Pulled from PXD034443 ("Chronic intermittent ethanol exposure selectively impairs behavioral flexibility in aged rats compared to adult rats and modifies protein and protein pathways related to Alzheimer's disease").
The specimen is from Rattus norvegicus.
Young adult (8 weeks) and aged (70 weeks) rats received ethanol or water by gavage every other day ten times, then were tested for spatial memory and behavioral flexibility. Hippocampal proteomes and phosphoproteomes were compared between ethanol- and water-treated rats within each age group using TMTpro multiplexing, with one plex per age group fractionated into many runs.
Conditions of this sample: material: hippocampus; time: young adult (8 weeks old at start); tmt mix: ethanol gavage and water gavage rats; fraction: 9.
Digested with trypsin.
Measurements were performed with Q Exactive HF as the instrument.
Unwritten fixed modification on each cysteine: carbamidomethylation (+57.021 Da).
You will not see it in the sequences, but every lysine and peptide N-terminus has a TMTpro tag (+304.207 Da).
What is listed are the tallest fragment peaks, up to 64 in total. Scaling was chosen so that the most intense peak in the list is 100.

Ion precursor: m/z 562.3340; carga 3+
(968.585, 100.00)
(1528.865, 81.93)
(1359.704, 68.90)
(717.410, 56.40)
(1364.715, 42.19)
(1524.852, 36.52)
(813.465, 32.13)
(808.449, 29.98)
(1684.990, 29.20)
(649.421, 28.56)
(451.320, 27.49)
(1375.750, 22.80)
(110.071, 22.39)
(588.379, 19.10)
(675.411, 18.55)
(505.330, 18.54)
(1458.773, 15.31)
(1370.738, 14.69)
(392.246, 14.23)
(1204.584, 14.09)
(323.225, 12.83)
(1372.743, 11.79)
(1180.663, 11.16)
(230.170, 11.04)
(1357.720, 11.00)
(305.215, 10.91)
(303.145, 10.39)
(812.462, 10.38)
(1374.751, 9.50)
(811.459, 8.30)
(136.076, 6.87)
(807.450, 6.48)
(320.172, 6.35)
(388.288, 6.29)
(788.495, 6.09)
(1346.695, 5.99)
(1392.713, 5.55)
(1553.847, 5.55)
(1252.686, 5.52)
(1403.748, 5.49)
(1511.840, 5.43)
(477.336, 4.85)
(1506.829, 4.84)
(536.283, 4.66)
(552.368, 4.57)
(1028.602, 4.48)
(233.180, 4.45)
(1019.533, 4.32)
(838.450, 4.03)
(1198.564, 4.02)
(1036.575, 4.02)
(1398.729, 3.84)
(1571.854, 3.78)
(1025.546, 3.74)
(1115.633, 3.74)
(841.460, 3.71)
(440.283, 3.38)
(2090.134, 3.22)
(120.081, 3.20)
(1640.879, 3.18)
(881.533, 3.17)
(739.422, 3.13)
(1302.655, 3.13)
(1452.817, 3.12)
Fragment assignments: 451.320 = y1 +K; 552.368 = y2 +T; 649.421 = y3 +P; 968.585 = y5 +YR; 1180.663 = y7 +PD; 392.246 = b1 +S; 505.330 = b2 +I; 717.410 = b4 +PD; 1036.575 = b6 +YR; 788.495 = y4-NH3; 477.336 = a2; 1684.990 = parent; 136.076 = immonium Y; 305.215 = cleaved tag
Likeliest peptide: SIPDYRPTK
Probability correct: 0.99
Share of listed intensity explained: 34%
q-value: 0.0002
Protein: Polypeptide N-acetylgalactosaminyltransferase (Galnt17, A0A9K3Y768)
Protein's organism: Rattus norvegicus
Residues whose order the peaks leave open: P3-D4, Y5-R6